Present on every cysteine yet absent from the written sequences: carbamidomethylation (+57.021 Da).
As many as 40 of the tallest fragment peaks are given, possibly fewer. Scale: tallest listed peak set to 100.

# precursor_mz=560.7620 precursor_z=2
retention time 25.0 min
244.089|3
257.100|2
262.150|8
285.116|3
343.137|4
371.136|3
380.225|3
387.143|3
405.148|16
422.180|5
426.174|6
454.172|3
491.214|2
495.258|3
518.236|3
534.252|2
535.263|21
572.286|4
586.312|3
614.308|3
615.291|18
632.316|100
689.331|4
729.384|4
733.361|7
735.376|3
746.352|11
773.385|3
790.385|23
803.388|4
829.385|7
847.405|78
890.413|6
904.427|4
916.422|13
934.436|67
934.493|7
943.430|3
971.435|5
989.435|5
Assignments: 262.150 y2 +SR | 422.180 y3 +C | 535.263 y4 +I | 632.316 y5 +P | 733.361 y6 +T | 790.385 y7 +G | 847.405 y8 +G | 934.436 y9 +S | 518.236 y4-NH3 | 614.308 y5-H2O | 615.291 y5-NH3 | 916.422 y9-H2O
Sequence: WSGGTPICSR
Probability correct: 0.99
PTMs: only the fixed ones; Calculated monoisotopic mass: 1119.5131 Da; Intensity explained: 73%; Bonds covered: 8 of 9; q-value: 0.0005; Measured neutral mass: 1119.509 Da

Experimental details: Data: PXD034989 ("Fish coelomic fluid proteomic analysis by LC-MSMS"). The proteins underwent trypsin digestion. These spectra were measured on timsTOF Pro.